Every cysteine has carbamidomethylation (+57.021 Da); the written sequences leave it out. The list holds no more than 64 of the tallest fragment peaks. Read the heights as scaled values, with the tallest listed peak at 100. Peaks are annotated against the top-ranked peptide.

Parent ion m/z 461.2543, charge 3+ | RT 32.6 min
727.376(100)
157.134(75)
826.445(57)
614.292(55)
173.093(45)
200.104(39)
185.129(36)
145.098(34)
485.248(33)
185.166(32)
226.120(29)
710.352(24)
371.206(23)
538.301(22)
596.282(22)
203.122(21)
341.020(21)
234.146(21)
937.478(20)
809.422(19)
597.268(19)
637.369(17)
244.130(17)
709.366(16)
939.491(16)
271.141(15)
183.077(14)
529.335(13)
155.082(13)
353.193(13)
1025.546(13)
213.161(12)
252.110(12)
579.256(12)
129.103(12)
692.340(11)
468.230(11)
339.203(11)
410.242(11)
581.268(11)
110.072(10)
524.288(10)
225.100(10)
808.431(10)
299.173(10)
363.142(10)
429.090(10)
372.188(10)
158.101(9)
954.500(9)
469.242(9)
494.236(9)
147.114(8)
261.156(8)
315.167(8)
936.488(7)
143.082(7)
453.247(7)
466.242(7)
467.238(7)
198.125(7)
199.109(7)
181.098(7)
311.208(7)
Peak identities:
| m/z | ion |
|---|---|
| 147.11 | y1+ |
| 234.15 | y2+ |
| 371.21 | y3+ |
| 485.25 | y4+ |
| 614.29 | y5+ |
| 727.38 | y6+ |
| 826.45 | y7+ |
| 954.50 | y8+ |
| 1025.55 | y9+ |
| 185.13 | b2+ |
| 129.10 | y1-H2O+ |
| 353.19 | y3-H2O+ |
| 467.24 | y4-H2O+ |
| 596.28 | y5-H2O+ |
| 597.27 | y5-NH3+ |
| 709.37 | y6-H2O+ |
| 710.35 | y6-NH3+ |
| 808.43 | y7-H2O+ |
| 809.42 | y7-NH3+ |
| 936.49 | y8-H2O+ |
| 937.48 | y8-NH3+ |
| 469.24 | y8-NH3++ |
| 339.20 | b4-H2O+ |
| 410.24 | b5-H2O+ |
| 538.30 | b6-H2O+ |
| 637.37 | b7-H2O+ |
| 157.13 | a2+ |
| 143.08 | internal-AA |
| 145.10 | internal-AT-CO |
| 155.08 | internal-AT-H2O |
| 173.09 | internal-AT |
| 185.17 | internal-VL-CO |
| 200.10 | internal-AQ |
| 213.16 | internal-VL |
| 225.10 | internal-HS |
| 226.12 | internal-ATA-H2O |
| 244.13 | internal-ATA |
| 252.11 | internal-NH |
| 271.14 | internal-AAQ |
| 299.17 | internal-AQV |
| 315.17 | internal-ATAA |
| 372.19 | internal-TAAQ |
| 494.24 | internal-LENH |
| 110.07 | imm. H |
Hits:
- LATAAQVLENHSK (firm)
PTMs: none; Elemental formula: C59H100N18O20; Mass error: +3.6 ppm; Matched intensity: 82%; Bonds covered: 10 of 12; Observed mass: 1380.741 Da; Order not fixed by the main ion series: L1-A2, T3-A4

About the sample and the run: Organism(s): Homo sapiens. Fragmentation was carried out by HCD.